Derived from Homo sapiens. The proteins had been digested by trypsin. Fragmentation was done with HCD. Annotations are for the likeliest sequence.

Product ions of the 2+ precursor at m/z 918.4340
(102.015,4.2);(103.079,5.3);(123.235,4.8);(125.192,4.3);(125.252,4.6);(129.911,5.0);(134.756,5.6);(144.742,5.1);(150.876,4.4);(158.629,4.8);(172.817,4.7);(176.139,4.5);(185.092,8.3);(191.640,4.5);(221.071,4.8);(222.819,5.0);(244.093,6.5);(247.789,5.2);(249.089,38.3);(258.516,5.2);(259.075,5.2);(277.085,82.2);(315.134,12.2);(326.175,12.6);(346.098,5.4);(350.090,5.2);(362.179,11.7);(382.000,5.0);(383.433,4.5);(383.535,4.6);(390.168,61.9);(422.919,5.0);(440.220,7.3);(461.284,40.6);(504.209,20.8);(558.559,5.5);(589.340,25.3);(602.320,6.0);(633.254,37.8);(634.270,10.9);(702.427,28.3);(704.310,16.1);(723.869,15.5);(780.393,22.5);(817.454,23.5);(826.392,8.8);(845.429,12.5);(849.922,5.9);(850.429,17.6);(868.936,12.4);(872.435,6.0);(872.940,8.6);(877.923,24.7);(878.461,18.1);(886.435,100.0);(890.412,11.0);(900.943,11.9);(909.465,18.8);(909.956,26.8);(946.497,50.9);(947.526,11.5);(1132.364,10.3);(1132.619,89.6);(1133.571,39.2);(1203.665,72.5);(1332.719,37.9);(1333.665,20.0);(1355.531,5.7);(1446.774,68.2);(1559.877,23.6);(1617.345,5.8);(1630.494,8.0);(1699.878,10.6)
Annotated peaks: 886.435 -> precursor-CH4SO++; 277.085 -> b2; 390.168 -> b3; 946.497 -> y8; 461.284 -> y4; 249.089 -> a2; 633.254 -> b5; 702.427 -> y6; 589.340 -> y5; 817.454 -> y7; 780.393 -> y13++; 504.209 -> b4; 362.179 -> a3; 259.075 -> b2-H2O
Proposed peptide: M[Oxidation]ELNEAWEDLQGRTK
Certainty: 99%
Chemical formula: C77H122N22O28S
Monoisotopic mass: 1834.8520 Da
Mass error: +0.8 ppm
Backbone bonds with an ion: 9 of 14
Taxon: Homo sapiens
Precursor neutral mass: 1834.853 Da
Order not shown by the fragments: M1-E2, A6-W7, G12-K15